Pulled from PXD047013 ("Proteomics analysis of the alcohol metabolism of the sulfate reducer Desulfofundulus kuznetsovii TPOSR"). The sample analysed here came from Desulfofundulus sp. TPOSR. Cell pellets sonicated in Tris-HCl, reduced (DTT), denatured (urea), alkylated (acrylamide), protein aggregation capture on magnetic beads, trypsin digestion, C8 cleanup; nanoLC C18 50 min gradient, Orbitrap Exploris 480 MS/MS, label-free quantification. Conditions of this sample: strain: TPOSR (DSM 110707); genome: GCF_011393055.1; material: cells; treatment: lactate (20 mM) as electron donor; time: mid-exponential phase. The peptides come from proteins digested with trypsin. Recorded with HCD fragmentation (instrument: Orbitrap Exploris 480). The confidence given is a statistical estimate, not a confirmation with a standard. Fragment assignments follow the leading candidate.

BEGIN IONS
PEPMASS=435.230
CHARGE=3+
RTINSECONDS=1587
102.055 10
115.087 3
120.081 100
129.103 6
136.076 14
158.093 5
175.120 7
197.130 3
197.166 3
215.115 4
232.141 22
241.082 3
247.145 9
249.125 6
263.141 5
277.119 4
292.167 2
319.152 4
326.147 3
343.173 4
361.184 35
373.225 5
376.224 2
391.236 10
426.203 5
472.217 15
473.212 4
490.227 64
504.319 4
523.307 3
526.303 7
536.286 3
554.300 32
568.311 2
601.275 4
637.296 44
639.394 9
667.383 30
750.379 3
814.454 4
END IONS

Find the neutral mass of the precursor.
Neutral mass: 1302.668 Da; formula: (m/z − 1.00728) × 3.

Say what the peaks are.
[(175.120, "y1 +R"), (232.141, "y2 +G"), (361.184, "y3 +E"), (490.227, "y4 +E"), (637.296, "y5 +F"), (319.152, "y5^2"), (750.379, "y6 +L"), (292.167, "b2 +KY"), (391.236, "b3 +V"), (554.300, "b4 +Y"), (667.383, "b5 +L"), (814.454, "b6 +F"), (158.093, "y1-NH3"), (215.115, "y2-NH3"), (343.173, "y3-H2O"), (472.217, "y4-H2O"), (373.225, "b3-H2O"), (536.286, "b4-H2O"), (526.303, "a4"), (639.394, "a5"), (249.125, "internal FE-CO"), (263.141, "internal YV"), (277.119, "internal FE"), (376.224, "internal VYL"), (426.203, "internal YVY"), (102.055, "imm. E"), (120.081, "imm. F"), (136.076, "imm. Y")]

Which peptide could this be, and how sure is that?
1) KYVYLFEEGR	0.99